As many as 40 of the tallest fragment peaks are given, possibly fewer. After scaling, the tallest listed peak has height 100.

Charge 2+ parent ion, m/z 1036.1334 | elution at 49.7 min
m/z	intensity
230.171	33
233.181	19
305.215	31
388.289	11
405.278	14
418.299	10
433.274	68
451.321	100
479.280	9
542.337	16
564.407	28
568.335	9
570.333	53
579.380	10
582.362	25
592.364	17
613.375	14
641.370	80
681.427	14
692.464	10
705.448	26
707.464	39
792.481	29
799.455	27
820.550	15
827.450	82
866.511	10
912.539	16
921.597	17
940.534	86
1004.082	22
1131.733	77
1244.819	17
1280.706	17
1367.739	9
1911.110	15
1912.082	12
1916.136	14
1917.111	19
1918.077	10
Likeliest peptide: (tmtpro)-QHAWLPLTIE(me)IK(tmtpro), probability 90%
Matched intensity: 70% | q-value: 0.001 | Source protein: T-cell leukemia/lymphoma protein 1A (TCL1A, P56279) | Protein's organism: Homo sapiens | Precursor neutral mass: 2070.252 Da | Order not fixed by the main ion series: P6-L7
Fragment matches: 451.321: y1; 564.407: y2; 707.464: y3; 820.550: y4; 921.597: y5; 1131.733: y7; 1244.819: y8; 433.274: b1; 570.333: b2; 641.370: b3; 827.450: b4; 940.534: b5; 405.278: a1; 542.337: a2; 613.375: a3; 799.455: a4; 912.539: a5; 568.335: int PLTIE(me); 305.215: tag ion

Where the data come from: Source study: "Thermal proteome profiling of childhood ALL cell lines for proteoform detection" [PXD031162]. The sample under study is from Homo sapiens. Conditions of this sample: material: cells; health: childhood B cell precursor acute lymphoblastic leukemia; extract: soluble protein after heat treatment; fraction: 56. Digested with trypsin. MS/MS on Q Exactive HF, fragmentation by HCD.